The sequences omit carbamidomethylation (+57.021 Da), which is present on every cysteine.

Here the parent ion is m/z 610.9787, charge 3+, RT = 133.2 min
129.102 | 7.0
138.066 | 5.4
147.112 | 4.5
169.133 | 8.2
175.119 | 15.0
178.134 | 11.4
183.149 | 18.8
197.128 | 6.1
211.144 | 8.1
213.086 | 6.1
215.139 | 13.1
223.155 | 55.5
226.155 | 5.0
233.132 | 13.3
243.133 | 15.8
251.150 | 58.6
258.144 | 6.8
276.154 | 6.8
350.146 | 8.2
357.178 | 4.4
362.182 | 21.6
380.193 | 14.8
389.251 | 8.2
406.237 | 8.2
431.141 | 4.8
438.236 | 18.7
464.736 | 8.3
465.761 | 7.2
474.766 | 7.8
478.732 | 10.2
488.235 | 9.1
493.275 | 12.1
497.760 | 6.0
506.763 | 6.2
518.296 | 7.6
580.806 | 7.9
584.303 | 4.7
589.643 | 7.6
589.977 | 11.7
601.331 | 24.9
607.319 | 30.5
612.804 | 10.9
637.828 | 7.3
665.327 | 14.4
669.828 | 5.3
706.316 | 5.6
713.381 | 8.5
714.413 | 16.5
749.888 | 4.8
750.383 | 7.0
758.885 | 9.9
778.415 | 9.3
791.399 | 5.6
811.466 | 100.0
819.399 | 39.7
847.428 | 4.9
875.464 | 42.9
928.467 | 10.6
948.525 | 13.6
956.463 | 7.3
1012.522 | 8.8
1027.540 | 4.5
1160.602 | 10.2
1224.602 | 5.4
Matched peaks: [(811.466, "y(7)-CH4SO"), (251.150, "b(2)"), (223.155, "a(2)"), (875.464, "y(7)"), (819.399, "b(7)"), (607.319, "b(5)"), (601.331, "y(5)-CH4SO"), (362.182, "b(3)-H2O"), (183.149, "internal PI-CO"), (438.236, "y(7)++"), (714.413, "y(6)-CH4SO"), (243.133, "internal LE"), (175.119, "y(1)"), (380.193, "b(3)"), (665.327, "y(5)"), (948.525, "y(8)-CH4SO"), (215.139, "internal TL"), (493.275, "b(4)"), (589.977, "prec-CH4SO+++ iso1"), (612.804, "y(10)++"), (1160.602, "y(10)-CH4SO"), (478.732, "b(8)++"), (778.415, "y(6)"), (1012.522, "y(8)"), (406.237, "y(7)-CH4SO++"), (389.251, "y(3)"), (350.146, "internal PDH"), (211.144, "internal PI"), (580.806, "y(10)-CH4SO++"), (474.766, "y(8)-CH4SO++"), (518.296, "y(4)"), (589.643, "prec-CH4SO+++"), (637.828, "y(11)-CH4SO++"), (956.463, "b(8)"), (506.763, "y(8)++"), (197.128, "internal TL-H2O"), (213.086, "internal PD"), (497.760, "y(8)-H2O++"), (791.399, "a(7)"), (1224.602, "y(10)"), (669.828, "y(11)++"), (847.428, "y(14)++"), (357.178, "internal EIN")]
Peptide matches:
#1 HLEINPDHPIM[+15.9949]ETLR | 0.99
Elemental formula: C79H127N23O25S | Calculated mass: 1829.9094 Da | Intensity explained: 82% | Bonds covered: 12 of 14 | Source protein: Heat shock protein HSP 90-beta (hsp90ab1, O57521) | Position in protein: 624-638 | Neutral mass: 1829.914 Da
Probable second peptide in the scan: M[+15.9949]LDAEDIVNTPKPDEK (3+, m/z 610.96): y(1) 147.112, y(2) 276.154, y(4) 488.235, y(6) 713.381, y(8) 928.467, y(9) 1027.540

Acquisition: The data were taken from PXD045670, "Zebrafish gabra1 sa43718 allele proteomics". The biological material was derived from Danio rerio. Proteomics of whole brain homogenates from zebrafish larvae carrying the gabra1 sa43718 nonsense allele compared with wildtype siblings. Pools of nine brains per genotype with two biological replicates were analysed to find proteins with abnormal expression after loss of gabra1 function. Sample details: material: whole brain homogenate. Cleavage enzyme: trypsin. Instrument of acquisition: Q Exactive.